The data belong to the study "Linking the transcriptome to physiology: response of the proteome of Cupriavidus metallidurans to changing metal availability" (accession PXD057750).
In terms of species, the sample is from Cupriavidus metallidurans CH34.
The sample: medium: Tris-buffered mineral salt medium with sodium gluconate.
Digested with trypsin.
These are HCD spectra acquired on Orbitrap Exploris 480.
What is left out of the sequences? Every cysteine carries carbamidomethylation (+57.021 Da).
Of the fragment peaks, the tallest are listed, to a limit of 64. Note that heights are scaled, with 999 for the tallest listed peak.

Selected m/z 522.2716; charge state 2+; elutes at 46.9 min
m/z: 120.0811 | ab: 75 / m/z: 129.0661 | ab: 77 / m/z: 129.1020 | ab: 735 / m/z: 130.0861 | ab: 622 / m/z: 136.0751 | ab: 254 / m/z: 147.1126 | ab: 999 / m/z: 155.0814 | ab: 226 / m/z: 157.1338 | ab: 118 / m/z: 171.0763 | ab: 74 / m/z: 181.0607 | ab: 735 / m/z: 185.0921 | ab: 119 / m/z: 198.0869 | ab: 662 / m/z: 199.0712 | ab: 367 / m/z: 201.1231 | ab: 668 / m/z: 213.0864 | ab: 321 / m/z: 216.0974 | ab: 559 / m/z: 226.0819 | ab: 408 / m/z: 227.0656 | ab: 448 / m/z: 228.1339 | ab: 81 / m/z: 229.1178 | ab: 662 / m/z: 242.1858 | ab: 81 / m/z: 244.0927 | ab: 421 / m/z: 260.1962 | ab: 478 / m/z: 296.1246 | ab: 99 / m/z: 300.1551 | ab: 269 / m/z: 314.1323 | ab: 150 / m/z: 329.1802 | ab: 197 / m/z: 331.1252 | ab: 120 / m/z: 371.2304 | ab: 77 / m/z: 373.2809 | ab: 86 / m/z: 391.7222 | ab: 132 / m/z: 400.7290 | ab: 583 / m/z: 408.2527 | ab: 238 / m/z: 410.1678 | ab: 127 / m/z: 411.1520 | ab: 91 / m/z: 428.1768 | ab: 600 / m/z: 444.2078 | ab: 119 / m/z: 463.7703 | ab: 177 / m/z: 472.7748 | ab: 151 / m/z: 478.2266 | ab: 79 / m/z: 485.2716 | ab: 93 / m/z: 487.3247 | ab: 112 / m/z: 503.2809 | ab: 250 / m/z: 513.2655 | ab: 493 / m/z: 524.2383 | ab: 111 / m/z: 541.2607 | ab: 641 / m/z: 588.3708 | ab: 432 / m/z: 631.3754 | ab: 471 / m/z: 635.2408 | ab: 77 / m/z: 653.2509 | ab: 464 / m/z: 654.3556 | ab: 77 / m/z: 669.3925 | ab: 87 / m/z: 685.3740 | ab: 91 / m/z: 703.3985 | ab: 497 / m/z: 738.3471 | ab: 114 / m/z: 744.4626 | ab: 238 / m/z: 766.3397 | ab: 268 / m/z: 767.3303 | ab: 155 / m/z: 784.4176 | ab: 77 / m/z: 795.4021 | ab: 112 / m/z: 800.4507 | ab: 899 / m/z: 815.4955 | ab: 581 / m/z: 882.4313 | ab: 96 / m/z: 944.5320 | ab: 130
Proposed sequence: QDPDTNIIK 99%
Modified residues: none; Precursor error: -0.8 ppm; Intensity explained: 59%; Cleavages seen: 7 of 8; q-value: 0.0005; Source protein: Isocitrate dehydrogenase [NADP] (icdA, Q1LGX5); Position in protein: 76-84; Specificity: one end was not made by the enzyme; Order not fixed by the main ion series: Q1-D2
Fragment matches:
| m/z | ion |
|---|---|
| 129.10 | y1-H2O+ |
| 130.09 | y1-NH3+ |
| 147.11 | y1+ |
| 185.09 | internal DP-CO |
| 213.09 | internal DP |
| 216.10 | a2+ |
| 226.08 | b2-H2O+ |
| 227.07 | b2-NH3+ |
| 228.13 | internal NI |
| 242.19 | y2-H2O+ |
| 244.09 | b2+ |
| 260.20 | y2+ |
| 296.12 | internal PDT-H2O |
| 314.13 | internal PDT |
| 329.18 | internal TNI |
| 331.13 | internal DTN |
| 373.28 | y3+ |
| 391.72 | y7-H2O++ |
| 400.73 | y7++ |
| 428.18 | internal PDTN |
| 444.21 | internal DTNI |
| 487.32 | y4+ |
| 513.27 | precursor-H2O++ |
| 541.26 | internal PDTNI |
| 588.37 | y5+ |
| 653.25 | b6-H2O+ |
| 703.40 | y6+ |
| 766.34 | b7-H2O+ |
| 800.45 | y7+ |